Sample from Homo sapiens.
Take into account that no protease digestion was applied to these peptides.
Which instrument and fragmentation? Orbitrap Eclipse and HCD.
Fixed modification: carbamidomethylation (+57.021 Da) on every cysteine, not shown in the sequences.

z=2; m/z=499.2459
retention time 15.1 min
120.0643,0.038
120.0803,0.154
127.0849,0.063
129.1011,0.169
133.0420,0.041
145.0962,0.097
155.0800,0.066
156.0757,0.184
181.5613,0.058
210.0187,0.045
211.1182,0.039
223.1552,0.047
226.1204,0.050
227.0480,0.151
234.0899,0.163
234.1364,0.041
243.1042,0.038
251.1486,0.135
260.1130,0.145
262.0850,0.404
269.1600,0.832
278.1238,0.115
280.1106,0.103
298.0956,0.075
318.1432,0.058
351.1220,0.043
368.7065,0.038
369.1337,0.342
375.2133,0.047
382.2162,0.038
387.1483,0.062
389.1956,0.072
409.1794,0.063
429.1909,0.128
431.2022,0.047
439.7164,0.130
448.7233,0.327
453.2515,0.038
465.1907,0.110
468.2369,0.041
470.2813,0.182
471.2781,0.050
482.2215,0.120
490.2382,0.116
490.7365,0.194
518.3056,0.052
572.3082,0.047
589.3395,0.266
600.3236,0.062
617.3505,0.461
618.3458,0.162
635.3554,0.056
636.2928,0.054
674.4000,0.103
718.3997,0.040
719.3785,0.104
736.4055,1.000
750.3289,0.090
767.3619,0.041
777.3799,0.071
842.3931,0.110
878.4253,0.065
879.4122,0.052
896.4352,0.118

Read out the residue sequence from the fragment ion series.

The neutral mass calculated from the precursor m/z 499.2459 and charge 2+ is 996.477 Da.

The y ions, taken from the C-terminus, build up from water plus a proton (19.018):
y1 120.0643: +101.0465 = T
y ion 518.3056: +398.2413 = a gap that this step does not resolve
y ion 589.3395: +71.0339 = A
y ion 736.4055: +147.0660 = F
y ion 896.4352: +160.0297 = C(+57.02)
Interval from the last y ion to the full peptide (MH+): 101.05 = T

Series: b; read from: N-terminus; start: a proton (1.007):
b2 262.0850: +261.0777 = a gap that may be C(+57.02) + T, or M(+15.99) + N (this step gives no order)
b ion 636.2928: +374.2078 = a gap that this step does not resolve
b ion 750.3289: +114.0361 = N
b ion 878.4253: +128.0964 = K
Delta (MH+ - H2O - last b): 101.05 = T

Between the cleavages of b 636.2928 and y 518.3056, by the precursor mass: 156.11 = R

The assignment is TCFARNKT, and calculation gives its mass as 996.481 Da.

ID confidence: confident, 99%
Assigned peaks:
y1	120.0643
immonium F	120.0803
immonium C(cam)	133.0420
a2	234.0899
b2	262.0850
y6(2+)	368.7065
int. FAR	375.2133
b7-17(2+)	431.2022
b7(2+)	439.7164
y7(2+)	448.7233
int. ARNK	470.2813
precursor-18(2+)	490.2382
precursor-17(2+)	490.7365
y4	518.3056
y5-17	572.3082
y5	589.3395
b5	636.2928
y6-18	718.3997
y6-17	719.3785
y6	736.4055
b6	750.3289
b7	878.4253
y7-17	879.4122
y7	896.4352